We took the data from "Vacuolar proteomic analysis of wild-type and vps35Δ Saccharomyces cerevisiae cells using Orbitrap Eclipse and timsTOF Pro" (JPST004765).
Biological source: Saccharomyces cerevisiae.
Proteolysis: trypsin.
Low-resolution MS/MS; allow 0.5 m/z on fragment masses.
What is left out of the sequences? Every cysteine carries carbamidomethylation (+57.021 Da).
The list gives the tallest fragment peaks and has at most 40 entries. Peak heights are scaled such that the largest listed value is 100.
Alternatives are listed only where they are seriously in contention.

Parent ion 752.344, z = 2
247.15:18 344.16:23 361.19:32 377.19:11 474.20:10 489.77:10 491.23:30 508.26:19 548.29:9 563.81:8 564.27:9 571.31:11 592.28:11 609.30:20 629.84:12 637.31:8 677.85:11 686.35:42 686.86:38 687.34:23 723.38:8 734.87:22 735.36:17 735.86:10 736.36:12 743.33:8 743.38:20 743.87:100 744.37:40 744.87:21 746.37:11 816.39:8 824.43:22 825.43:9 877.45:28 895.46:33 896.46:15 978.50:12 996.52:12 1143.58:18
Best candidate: ITGAHNETATFNNN
Confidence: 99%
PTMs: none
Calculated monoisotopic mass: 1502.6750 Da
Intensity explained: 48%
Backbone bonds with an ion: 7 of 13
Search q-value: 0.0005
Precursor neutral mass: 1502.673 Da
Specificity: one end was not made by the enzyme
Order taken from the database: I1-E7
Fragment assignments: {"y2": 247.15, "y3-NH3": 344.16, "y3": 361.19, "y4-NH3": 491.23, "y4": 508.26, "y5-NH3": 592.28, "y5": 609.30, "b13^2": 686.35, "b7": 723.38, "precursor-H2O^2": 743.38, "b8": 824.43, "b8 isotope": 825.43, "b9-H2O": 877.45, "b9": 895.46, "b9 isotope": 896.46, "b10-H2O": 978.50, "b10": 996.52, "b11": 1143.58}